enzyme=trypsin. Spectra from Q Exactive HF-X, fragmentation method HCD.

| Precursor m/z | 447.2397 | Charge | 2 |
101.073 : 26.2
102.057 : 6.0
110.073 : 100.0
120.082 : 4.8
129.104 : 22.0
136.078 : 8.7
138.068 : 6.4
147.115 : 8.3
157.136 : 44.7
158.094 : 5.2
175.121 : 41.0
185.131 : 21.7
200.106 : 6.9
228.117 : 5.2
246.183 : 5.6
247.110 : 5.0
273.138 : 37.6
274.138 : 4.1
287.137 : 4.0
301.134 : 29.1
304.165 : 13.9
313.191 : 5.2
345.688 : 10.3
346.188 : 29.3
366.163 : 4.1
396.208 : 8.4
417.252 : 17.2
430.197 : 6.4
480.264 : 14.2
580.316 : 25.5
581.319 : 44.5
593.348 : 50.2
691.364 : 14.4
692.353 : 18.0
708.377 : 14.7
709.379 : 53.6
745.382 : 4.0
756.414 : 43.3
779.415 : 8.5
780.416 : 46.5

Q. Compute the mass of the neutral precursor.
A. The m/z less the proton mass (1.00728), all multiplied by 2, is 892.465 Da.

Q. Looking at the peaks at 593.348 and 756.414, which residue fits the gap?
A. Peak-to-peak difference 163.066; matches tyrosine (Y), residue mass 163.063.

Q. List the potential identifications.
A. {"HYLGTFR": "secure, 99%"}

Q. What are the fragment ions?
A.
mz,ion
110.073,Imm-H
120.082,Imm-F
136.078,Imm-Y
158.094,y1-17
175.121,y1
273.138,a2
301.134,b2
396.208,b3-18
480.264,y4
593.348,y5
756.414,y6
Apparently also in the isolation window: LAQYIER (2+), giving b2 185.131, y2 304.165, b3 313.191, y3 417.252, y4 580.316, y5 708.377, y6 779.415